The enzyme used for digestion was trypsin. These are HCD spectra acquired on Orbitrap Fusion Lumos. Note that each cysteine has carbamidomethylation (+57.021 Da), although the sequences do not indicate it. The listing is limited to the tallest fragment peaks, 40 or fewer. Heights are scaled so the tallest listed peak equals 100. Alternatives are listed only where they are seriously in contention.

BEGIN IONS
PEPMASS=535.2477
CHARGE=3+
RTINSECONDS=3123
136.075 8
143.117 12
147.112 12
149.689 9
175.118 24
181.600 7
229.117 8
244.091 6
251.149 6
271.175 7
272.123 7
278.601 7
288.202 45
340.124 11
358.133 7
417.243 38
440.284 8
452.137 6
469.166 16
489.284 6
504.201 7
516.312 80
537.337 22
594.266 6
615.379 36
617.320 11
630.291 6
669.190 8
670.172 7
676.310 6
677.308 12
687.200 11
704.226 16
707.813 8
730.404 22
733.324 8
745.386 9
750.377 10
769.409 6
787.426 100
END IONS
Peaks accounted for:
| m/z | ion |
|---|---|
| 175.118 | y1+ |
| 288.202 | y2+ |
| 417.243 | y3+ |
| 516.312 | y4+ |
| 615.379 | y5+ |
| 730.404 | y6+ |
| 787.426 | y7+ |
| 244.091 | b2+ |
| 358.133 | b3+ |
| 704.226 | b6+ |
| 271.175 | y2-NH3+ |
| 769.409 | y7-H2O+ |
| 340.124 | b3-H2O+ |
| 469.166 | b4-H2O+ |
| 687.200 | b6-NH3+ |
| 229.117 | int. VE |
| 272.123 | int. GDV |
Peptide: ENNECGIGDVVEIR
Reliability: 0.99
PTMs: only the fixed ones
Formula: C64H106N20O26S
Calculated mass: 1602.7308 Da
Share of listed intensity explained: 69%
Bonds covered: 10 of 13
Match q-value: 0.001
Neutral mass: 1602.721 Da
Cleavage: one end was not made by the enzyme
Residues the ladder does not order: E1-N2, E4-G6